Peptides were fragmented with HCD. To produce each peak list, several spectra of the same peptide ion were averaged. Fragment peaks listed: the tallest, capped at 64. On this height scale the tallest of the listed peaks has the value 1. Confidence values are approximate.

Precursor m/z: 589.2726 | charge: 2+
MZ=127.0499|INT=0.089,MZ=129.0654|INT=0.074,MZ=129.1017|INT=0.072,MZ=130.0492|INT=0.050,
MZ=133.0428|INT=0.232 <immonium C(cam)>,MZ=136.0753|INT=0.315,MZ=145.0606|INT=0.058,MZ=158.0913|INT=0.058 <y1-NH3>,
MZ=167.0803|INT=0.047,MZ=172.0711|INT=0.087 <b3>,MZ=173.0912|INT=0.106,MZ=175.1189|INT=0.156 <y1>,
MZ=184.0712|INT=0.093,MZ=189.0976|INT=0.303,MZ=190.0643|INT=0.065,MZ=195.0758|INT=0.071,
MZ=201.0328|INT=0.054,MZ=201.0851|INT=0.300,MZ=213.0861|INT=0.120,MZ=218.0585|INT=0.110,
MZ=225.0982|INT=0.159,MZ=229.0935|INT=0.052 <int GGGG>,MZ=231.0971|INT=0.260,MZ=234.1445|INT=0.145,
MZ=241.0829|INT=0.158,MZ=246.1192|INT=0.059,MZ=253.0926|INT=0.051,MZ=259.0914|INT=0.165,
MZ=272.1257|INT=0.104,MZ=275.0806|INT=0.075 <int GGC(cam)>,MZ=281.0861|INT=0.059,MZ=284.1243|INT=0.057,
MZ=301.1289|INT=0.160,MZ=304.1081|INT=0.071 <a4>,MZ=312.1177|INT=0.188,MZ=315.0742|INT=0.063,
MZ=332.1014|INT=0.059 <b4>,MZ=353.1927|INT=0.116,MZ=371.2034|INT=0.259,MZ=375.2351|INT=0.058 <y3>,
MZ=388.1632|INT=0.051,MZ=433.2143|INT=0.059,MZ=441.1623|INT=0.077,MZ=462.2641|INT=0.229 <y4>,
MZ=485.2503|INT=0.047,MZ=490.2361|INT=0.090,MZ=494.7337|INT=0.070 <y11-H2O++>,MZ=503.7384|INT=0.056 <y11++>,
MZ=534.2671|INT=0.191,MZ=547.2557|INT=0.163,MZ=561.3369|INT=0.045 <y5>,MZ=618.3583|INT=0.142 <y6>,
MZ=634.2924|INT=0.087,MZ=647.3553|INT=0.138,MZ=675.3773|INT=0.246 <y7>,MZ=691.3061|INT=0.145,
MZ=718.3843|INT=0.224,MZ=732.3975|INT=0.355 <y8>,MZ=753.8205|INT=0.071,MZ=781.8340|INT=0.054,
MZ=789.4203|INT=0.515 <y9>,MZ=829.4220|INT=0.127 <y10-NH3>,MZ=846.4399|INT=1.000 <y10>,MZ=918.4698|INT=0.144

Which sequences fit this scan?
  GGGC(cam)GGGGGVSSLR - near certain

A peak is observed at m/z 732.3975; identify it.
m/z 732.3975 corresponds to y8, i.e. the last 8 residues (GGGVSSLR), charge 1+.

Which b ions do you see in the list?
b3 and b4.

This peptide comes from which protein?
Keratin, type I cytoskeletal 10 (KRT10, P13645), residues 22 to 35.